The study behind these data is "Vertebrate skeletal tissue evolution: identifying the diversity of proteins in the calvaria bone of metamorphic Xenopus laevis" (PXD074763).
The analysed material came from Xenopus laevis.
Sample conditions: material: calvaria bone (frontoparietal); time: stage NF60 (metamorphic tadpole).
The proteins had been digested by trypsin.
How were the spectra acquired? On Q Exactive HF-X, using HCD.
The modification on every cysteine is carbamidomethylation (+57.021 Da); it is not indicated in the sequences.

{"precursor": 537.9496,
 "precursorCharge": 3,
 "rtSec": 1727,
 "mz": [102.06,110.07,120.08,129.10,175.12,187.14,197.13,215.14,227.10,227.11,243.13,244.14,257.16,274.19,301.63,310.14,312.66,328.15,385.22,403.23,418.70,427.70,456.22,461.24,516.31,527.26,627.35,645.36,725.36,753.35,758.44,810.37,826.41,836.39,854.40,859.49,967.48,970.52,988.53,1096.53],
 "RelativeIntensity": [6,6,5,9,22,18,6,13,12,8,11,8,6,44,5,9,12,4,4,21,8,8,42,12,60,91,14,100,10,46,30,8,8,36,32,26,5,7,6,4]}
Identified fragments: 102.06 (E immonium), 175.12 (y1), 187.14 (internal-TI-CO), 197.13 (internal-TI-H2O), 215.14 (internal-TI), 227.10 (internal-PE), 227.11 (b2-NH3), 243.13 (internal-IE), 244.14 (b2), 257.16 (y2-NH3), 274.19 (y2), 310.14 (internal-PET-H2O), 312.66 (b6++), 328.15 (internal-PET), 385.22 (y3-H2O), 403.23 (y3), 418.70 (b8-H2O++), 427.70 (b8++), 456.22 (b4), 516.31 (y4), 527.26 (b5), 627.35 (y5-H2O), 645.36 (y5), 725.36 (a7), 753.35 (b7), 758.44 (y6), 826.41 (a8), 836.39 (b8-H2O), 854.40 (b8), 859.49 (y7), 967.48 (b9), 970.52 (y8-H2O), 988.53 (y8), 1096.53 (b10)
Ranked matches:
#1 SRPDAPETIELEVR [99%]
Modified residues: none
Formula: C68H114N20O25
Precursor mass error: +0.4 ppm
Matched intensity: 94%
Bond coverage: 11 of 13
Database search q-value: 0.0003
Precursor neutral mass: 1610.827 Da
Residues whose order the peaks leave open: S1-R2, P3-D4